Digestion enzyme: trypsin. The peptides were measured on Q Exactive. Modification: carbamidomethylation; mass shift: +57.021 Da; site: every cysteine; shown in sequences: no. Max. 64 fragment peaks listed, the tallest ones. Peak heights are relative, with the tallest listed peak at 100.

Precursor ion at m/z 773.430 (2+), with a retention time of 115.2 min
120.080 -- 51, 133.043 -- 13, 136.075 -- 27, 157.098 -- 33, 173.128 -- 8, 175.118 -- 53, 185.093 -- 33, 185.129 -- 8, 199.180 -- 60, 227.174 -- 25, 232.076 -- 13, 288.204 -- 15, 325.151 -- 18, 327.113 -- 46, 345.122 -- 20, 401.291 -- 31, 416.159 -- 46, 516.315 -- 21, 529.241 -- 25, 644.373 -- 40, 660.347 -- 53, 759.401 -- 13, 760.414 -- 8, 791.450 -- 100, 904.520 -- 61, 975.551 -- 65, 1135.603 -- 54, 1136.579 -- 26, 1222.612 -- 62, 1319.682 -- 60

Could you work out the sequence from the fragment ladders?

Precursor at m/z 773.430 and 2+, hence neutral mass 1544.845 Da.

For the y series, read from the C-terminus and start from water plus a proton (19.018):
y1 175.118: +156.100 = R
y2 288.204: +113.086 = L/I
y3 401.291: +113.087 = L/I
y4 516.315: +115.024 = D
y5 644.373: +128.058 = Q
y6 791.450: +147.077 = F
y7 904.520: +113.070 = L/I
y8 975.551: +71.031 = A
y10 1222.612: +247.061 = possibly C(+57.02) + S
y11 1319.682: +97.070 = P
Last y -> MH+ (whole peptide): 226.17 = a mass that would fit L/I + L/I

These singly charged ions give only part of the sequence: <gap 226.17>P<gap 247.061>ALFQDLLR. I and L are not distinguished.

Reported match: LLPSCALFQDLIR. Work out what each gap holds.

226.17 = LL (calculated 226.168)
247.061 = SC[Carbamidomethyl] (calculated 247.063)
Calculated mass 1544.838 Da; observed 1544.845 Da.

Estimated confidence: fairly high, 90%
Assigned peaks:
175.118: y1
288.204: y2
401.291: y3
516.315: y4
644.373: y5
791.450: y6
904.520: y7
975.551: y8
1135.603: y9
1222.612: y10
1319.682: y11
660.347: y11++
227.174: b2
199.180: a2
157.098: int PS-CO
185.093: int PS
185.129: int AL
232.076: int CA
327.113: int PSC-H2O
345.122: int PSC
416.159: int PSCA
529.241: int PSCAL
120.080: imm(F)
133.043: imm(C(cam))